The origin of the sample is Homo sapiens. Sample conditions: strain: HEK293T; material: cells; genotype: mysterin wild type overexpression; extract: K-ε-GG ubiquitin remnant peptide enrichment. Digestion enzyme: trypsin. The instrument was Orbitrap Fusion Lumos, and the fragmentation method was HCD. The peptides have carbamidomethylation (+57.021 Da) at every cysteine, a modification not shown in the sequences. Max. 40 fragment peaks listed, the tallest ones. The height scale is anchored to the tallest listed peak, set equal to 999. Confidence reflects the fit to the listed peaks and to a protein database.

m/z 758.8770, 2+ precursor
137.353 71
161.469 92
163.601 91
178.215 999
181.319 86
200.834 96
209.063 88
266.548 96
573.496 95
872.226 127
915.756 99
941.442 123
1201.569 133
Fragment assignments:
ion	m/z
y6	941.442
y8	1201.569
What it could be:
1) ITTPYMTK(gg)YER (confidence 60%)